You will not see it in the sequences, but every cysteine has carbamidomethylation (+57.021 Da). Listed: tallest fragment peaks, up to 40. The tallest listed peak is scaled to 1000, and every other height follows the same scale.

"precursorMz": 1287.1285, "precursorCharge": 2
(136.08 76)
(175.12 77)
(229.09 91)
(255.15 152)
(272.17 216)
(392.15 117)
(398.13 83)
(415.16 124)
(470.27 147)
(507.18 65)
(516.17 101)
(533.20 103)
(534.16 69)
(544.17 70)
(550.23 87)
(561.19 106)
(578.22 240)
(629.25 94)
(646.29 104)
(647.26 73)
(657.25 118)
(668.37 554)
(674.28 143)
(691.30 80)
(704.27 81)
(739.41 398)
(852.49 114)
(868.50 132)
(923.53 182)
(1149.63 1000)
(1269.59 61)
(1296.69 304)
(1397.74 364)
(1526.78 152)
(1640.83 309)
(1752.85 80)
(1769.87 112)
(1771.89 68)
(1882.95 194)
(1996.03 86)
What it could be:
1. ADNNYLLENETFPEALAPTPTPR: almost certain, 99%
Modifications: none | Calculated monoisotopic mass: 2572.2445 Da | Error: -0.8 ppm | Bond coverage: 16 of 22 | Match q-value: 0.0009 | Neutral mass: 2572.242 Da | Residues whose order the peaks leave open: A1-N4, P13-E14, P18-T19, P20-T21
Marked peaks:
(136.08 76) <imm Y>
(175.12 77) <y1>
(229.09 91) <int(NN)>
(255.15 152) <y2-17>
(272.17 216) <y2>
(392.15 117) <int(NNY)>
(398.13 83) <b4-17>
(415.16 124) <b4>
(470.27 147) <y4>
(507.18 65) <int(DNNY)>
(516.17 101) <?>
(533.20 103) <?>
(534.16 69) <?>
(544.17 70) <?>
(550.23 87) <a5>
(561.19 106) <b5-17>
(578.22 240) <b5>
(629.25 94) <?>
(646.29 104) <?>
(647.26 73) <?>
(657.25 118) <?>
(668.37 554) <y6>
(674.28 143) <b6-17>
(691.30 80) <b6>
(704.27 81) <?>
(739.41 398) <y7>
(852.49 114) <y8>
(868.50 132) <?>
(923.53 182) <y9>
(1149.63 1000) <y11>
(1269.59 61) <?>
(1296.69 304) <y12>
(1397.74 364) <y13>
(1526.78 152) <y14>
(1640.83 309) <y15>
(1752.85 80) <y16-17>
(1769.87 112) <y16>
(1771.89 68) <?>
(1882.95 194) <y17>
(1996.03 86) <y18>

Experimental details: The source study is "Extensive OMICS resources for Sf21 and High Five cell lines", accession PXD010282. The study's record names Spodoptera frugiperda and Trichoplusia ni. Conditions of this sample: strain: Sf21; material: cells; extract: tryptic peptides, high pH reversed-phase prefractionated; method: MaxQuant Andromeda peak list, HCD FTMS. Digested with trypsin. The software merged each recognised isotope cluster into one peak at charge 1.